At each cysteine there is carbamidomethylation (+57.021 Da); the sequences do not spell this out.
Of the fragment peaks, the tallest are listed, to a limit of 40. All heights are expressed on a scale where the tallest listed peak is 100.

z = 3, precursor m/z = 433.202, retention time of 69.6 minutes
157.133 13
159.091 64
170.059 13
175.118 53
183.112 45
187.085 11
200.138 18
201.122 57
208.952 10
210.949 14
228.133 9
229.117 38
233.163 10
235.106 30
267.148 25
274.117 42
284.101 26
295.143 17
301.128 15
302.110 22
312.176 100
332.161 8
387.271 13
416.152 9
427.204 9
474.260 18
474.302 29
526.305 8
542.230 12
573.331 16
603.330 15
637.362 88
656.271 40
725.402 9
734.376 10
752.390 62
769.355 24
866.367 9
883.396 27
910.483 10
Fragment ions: 175.12 (y1) | 312.18 (y2) | 427.20 (y3) | 542.23 (y4) | 656.27 (y5) | 769.36 (y6) | 883.40 (y7) | 229.12 (b2) | 866.37 (y7-NH3) | 201.12 (a2) | 200.14 (int NI-CO) | 228.13 (int NI) | 274.12 (int DW-CO) | 301.13 (int WN) | 302.11 (int DW) | 416.15 (int DWN) | 159.09 (imm. W)
Hits:
* LDWNINDDHR, probability 99%
Modified residues: none
Theoretical neutral mass: 1296.5847 Da
Share of listed intensity explained: 52%
Neutral mass: 1296.584 Da

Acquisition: Protease: trypsin. MS2 spectra: HCD, acquired on Q Exactive.